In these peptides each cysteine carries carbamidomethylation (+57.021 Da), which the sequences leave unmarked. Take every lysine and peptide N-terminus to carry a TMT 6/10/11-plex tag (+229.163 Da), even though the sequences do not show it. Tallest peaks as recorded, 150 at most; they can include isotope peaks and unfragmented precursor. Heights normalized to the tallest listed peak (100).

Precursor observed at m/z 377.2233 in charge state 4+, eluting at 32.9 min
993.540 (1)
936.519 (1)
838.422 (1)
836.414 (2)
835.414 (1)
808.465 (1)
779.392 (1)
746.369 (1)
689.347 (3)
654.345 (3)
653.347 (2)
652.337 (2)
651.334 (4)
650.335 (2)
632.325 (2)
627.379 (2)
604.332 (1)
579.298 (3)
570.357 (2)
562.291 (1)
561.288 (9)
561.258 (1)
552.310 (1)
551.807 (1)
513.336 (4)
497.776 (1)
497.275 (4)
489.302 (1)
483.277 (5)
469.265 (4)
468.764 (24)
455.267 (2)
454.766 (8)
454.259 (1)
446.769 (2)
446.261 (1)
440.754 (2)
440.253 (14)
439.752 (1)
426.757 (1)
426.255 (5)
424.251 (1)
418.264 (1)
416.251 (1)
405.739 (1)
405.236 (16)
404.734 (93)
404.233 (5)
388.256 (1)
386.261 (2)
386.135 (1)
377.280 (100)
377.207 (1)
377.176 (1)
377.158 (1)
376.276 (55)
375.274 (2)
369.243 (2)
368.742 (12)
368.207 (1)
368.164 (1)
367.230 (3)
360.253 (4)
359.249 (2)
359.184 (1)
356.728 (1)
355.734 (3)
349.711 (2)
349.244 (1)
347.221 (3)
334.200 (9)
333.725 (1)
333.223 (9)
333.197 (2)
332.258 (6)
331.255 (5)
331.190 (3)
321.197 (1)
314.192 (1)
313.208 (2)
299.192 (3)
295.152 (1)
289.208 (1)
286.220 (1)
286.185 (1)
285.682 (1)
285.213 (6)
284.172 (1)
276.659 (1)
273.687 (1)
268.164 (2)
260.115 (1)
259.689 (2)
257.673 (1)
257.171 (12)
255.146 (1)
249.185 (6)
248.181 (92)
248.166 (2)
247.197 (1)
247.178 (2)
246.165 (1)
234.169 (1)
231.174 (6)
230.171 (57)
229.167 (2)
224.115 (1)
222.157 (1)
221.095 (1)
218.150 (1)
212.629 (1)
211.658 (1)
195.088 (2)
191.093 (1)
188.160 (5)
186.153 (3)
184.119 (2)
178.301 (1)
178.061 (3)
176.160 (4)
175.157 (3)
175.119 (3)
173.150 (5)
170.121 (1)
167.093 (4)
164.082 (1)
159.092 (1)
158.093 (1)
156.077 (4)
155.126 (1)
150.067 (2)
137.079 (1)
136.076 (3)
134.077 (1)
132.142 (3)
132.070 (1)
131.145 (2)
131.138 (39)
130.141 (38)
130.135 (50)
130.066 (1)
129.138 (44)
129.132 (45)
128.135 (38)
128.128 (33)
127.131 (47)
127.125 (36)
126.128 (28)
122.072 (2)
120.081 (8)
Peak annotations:
513.336: y2 +HK
257.171: y2^2+
570.357: y3 +G
285.682: y3^2+
936.519: b4
468.764: b4^2+
993.540: b5 +G
497.275: b5^2+
359.249: y1-NH3
561.258: b3-H2O
230.171: cleaved tag
126.128: tag reporter
127.125: tag reporter
127.131: tag reporter
128.128: tag reporter
128.135: tag reporter
129.132: tag reporter
129.138: tag reporter
130.135: tag reporter
130.141: tag reporter
131.138: tag reporter
131.145: tag reporter
132.142: tag reporter isotope
231.174: cleaved tag isotope
257.673: y2^2+ isotope
286.185: y3^2+ isotope
469.265: b4^2+ isotope
497.776: b5^2+ isotope
Putative peptide: M(ox)DSKGHK (55%) or other (45%)
Observed mass: 1504.864 Da

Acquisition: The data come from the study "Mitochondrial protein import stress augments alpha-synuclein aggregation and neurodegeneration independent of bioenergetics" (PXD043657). Origin (species): Mus musculus. Sample details: material: spinal cord, Triton X-100 insoluble fraction; extract: 0.5% Triton X-100 insoluble fraction. Proteolysis was carried out with trypsin. Recorded on Orbitrap Fusion Lumos.